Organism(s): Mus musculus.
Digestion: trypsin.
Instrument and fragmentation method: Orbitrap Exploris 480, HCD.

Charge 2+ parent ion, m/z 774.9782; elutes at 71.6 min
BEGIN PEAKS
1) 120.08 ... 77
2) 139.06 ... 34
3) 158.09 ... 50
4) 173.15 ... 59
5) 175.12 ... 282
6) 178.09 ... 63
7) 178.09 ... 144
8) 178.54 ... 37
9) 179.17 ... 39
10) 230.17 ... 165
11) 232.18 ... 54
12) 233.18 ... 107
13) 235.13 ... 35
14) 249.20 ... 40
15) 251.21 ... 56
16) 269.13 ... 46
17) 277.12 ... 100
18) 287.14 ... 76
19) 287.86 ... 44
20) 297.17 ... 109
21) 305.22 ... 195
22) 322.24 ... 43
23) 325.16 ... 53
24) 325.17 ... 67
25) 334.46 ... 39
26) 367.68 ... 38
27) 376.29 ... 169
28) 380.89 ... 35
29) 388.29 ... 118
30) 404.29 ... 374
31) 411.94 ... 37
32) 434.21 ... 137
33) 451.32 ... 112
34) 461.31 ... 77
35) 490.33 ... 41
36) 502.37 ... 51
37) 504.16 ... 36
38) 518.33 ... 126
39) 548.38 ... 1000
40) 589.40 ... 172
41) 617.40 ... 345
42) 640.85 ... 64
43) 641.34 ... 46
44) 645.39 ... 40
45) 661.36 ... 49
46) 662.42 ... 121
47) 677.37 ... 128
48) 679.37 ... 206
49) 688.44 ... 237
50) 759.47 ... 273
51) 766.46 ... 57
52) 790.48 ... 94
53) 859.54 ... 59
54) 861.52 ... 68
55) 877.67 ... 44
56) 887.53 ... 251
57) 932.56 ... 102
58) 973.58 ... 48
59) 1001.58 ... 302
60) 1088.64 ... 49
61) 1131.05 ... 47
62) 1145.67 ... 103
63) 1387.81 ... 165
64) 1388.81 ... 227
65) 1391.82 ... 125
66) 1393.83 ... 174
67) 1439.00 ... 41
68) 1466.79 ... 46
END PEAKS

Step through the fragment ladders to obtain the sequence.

Taking the precursor at m/z 774.9782 with its charge of 2+, we get a neutral mass of 1547.942 Da.

y-ion series, C-terminus onward, starting at 19.018 (water plus a proton):
y1 451.32: +432.30 = K(+304.21)
y2 548.38: +97.06 = P
y3 662.42: +114.04 = N
y4 790.48: +128.06 = Q
y5 861.52: +71.04 = A
y6 932.56: +71.04 = A
y8 1088.64: +156.08 = perhaps G + V (order unknown)
y9 1145.67: +57.03 = G
Taking the last y ion from MH+ leaves 403.28 = V with the terminal +304.21

b ladder, starting at 1.007 for a proton, read from the N-terminus:
b1 404.29: +403.28 = V with the terminal +304.21
b2 461.31: +57.02 = G
b3 518.33: +57.02 = G
b4 617.40: +99.07 = V
b5 688.44: +71.04 = A
b6 759.47: +71.03 = A
b7 887.53: +128.06 = Q
b8 1001.58: +114.05 = N
Between the last b ion and the whole peptide (MH+ - H2O): 529.36 = perhaps K(+304.21) + P (order unknown)

Sequence matched: [TMTpro]-VGGVAAQNPK[TMTpro] (theoretical mass 1547.928 Da).

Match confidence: 99%
Peak identities:
mz,ion
451.32,y1
548.38,y2
662.42,y3
790.48,y4
861.52,y5
932.56,y6
1088.64,y8
1145.67,y9
404.29,b1
461.31,b2
518.33,b3
617.40,b4
688.44,b5
759.47,b6
887.53,b7
1001.58,b8
645.39,y3-NH3
376.29,a1
490.33,a3
589.40,a4
859.54,a7
973.58,a8
766.46,parent-NH3²⁺
305.22,tag ion